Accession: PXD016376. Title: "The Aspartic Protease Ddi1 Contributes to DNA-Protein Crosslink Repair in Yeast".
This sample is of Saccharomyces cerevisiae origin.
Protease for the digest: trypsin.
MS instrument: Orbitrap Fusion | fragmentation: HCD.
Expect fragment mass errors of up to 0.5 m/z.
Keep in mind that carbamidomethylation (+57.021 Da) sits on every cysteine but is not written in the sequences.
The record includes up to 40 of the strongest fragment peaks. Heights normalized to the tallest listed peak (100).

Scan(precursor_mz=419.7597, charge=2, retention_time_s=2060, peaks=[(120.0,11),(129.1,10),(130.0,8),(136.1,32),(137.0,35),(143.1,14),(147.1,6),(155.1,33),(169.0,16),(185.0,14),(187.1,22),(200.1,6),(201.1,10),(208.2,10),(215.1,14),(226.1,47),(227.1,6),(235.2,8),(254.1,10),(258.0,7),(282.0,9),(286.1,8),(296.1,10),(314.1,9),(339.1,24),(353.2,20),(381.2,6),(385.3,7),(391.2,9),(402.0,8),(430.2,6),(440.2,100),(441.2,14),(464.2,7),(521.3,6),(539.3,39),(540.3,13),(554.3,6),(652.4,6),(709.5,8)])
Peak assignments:
mz,ion
155.1,y1
226.1,y2
339.1,y3
440.2,y4
539.3,y5
652.4,y6
709.5,y7
187.1,b2
137.0,y1-H2O
208.2,y2-H2O
521.3,y5-H2O
169.0,b2-H2O
282.0,b3-H2O
381.2,b4-H2O
441.2,y4 isotope
540.3,y5 isotope
Matches: {"EGLVTLAK(+8.01)": "confident, 99%"}
Modified residues: a heavy SILAC label on K8
Formula: C31[13C]6H67N7[15N]2O12
Intensity explained: 61%
From protein: Coatomer subunit beta' (SEC27, P41811)
Location: 724-731
Measured neutral mass: 837.505 Da
Stretches of unproven order: none